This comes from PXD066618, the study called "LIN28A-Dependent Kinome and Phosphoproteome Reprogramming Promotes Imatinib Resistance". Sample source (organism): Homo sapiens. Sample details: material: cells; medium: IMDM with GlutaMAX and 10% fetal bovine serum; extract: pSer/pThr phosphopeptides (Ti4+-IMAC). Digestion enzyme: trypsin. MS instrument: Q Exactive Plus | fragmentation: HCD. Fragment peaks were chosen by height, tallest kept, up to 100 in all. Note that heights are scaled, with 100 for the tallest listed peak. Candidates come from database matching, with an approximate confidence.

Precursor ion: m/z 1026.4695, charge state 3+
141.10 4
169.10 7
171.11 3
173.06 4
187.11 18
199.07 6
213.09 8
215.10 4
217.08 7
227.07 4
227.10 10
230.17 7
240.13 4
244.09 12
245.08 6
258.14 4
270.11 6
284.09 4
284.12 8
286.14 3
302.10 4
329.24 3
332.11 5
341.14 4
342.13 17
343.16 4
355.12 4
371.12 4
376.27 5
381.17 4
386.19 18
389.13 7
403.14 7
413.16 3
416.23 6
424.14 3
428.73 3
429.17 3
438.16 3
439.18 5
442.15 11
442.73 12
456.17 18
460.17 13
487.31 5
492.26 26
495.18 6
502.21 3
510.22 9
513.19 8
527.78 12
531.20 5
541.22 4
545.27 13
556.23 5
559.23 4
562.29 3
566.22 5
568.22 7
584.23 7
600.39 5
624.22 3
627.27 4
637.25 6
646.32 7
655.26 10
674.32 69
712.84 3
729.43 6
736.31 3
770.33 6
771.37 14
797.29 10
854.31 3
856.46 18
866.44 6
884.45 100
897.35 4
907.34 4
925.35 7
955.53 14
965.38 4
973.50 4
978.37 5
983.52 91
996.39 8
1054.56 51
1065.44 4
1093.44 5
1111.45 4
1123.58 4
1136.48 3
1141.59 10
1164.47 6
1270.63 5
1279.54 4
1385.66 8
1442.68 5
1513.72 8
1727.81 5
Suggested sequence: [TMT6plex]-GEEEPLVASEDGAVDAPAPDEPEGGDGAAP (confidence 99%)
Modified residues: a TMT 6/10/11-plex tag on the N-terminus
Formula: C126[13C]4H198N31[15N]O54
Monoisotopic mass: 3076.3836 Da
Matched intensity: 73%
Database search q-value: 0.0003
Protein match: Leukosialin (SPN, P16150)
Position in protein: 371-400
Taxon: Homo sapiens
Precursor neutral mass: 3076.387 Da
Peak assignments:
| m/z | ion |
|---|---|
| 187.11 | y_2 +AP |
| 258.14 | y_3 +A |
| 770.33 | y_9 |
| 1111.45 | y_12 +PDE |
| 1279.54 | y_14 +PA |
| 416.23 | b_2 +[TMT6plex]-GE |
| 545.27 | b_3 +E |
| 674.32 | b_4 +E |
| 771.37 | b_5 +P |
| 884.45 | b_6 +L |
| 983.52 | b_7 +V |
| 1054.56 | b_8 +A |
| 1141.59 | b_9 +S |
| 1270.63 | b_10 +E |
| 1385.66 | b_11 +D |
| 1442.68 | b_12 +G |
| 1513.72 | b_13 +A |
| 1727.81 | b_15 +VD |
| 169.10 | y_2-H2O |
| 240.13 | y_3-H2O |
| 655.26 | y_8-H2O |
| 996.39 | y_11-H2O |
| 1093.44 | y_12-H2O |
| 1164.47 | y_13-H2O |
| 866.44 | b_6-H2O |
| 1123.58 | b_9-H2O |
| 646.32 | a_4 |
| 856.46 | a_6 |
| 955.53 | a_7 |
| 171.11 | int VA |
| 173.06 | int DG |
| 199.07 | int SE-H2O |
| 213.09 | int PD |
| 215.10 | int VD |
| 217.08 | int SE |
| 227.07 | int ED-H2O |
| 227.10 | int EP |
| 244.09 | int DGA |
| 245.08 | int ED |
| 284.09 | int EDG-H2O |
| 284.12 | int DAP |
| 286.14 | int AVD |
| 302.10 | int EDG |
| 332.11 | int SED |
| 341.14 | int PEGG |
| 342.13 | int PDE |
| 343.16 | int DGAV |
| 381.17 | int PAPD |
| 389.13 | int SEDG |
| 403.14 | int ASED |
| 413.16 | int APDE |
| 439.18 | int PDEP |
| 456.17 | int PEGGD |
| 510.22 | int PAPDE |
| 513.19 | int PEGGDG |
| 568.22 | int PDEPE |
| 230.17 | cleaved tag |